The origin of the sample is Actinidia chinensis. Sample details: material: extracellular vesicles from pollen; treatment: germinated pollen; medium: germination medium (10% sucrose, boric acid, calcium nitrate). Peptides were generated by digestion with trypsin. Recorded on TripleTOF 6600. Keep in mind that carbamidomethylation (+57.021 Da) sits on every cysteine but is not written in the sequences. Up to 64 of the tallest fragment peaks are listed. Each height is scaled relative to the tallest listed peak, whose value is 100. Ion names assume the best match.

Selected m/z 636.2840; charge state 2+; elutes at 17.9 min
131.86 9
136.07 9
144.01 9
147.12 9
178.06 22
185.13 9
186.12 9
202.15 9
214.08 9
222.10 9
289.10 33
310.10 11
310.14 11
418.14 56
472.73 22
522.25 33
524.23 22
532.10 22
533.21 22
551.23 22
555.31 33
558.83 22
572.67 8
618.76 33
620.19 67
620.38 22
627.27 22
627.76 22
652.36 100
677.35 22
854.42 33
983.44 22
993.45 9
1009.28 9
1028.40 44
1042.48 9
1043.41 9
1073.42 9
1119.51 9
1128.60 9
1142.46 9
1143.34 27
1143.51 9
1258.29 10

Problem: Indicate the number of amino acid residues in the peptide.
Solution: A total of 11 residues.

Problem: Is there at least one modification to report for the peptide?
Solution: No.

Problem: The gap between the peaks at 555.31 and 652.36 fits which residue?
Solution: Here the gap is 97.05, a match for proline (P) with its residue mass of 97.05.

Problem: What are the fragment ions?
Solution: 555.31 y5; 652.36 y6 +P; 854.42 y8 +SD; 289.10 b2 +CQ; 418.14 b3 +E; 620.19 b5 +SD; 1028.40 b9; 627.27 p-H2O^2; 627.76 p-NH3^2; 310.14 int. DPP

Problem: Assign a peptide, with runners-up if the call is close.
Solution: CQESDPPDVPK [almost certain]

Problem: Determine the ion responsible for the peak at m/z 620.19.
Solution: The signal at m/z 620.19 is annotated b5: the first 5 residues (CQESD), charge 1+.

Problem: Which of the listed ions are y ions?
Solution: y5, y6 and y8.

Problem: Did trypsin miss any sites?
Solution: Missed sites: 0.

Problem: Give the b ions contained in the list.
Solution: b2, b3, b5 and b9.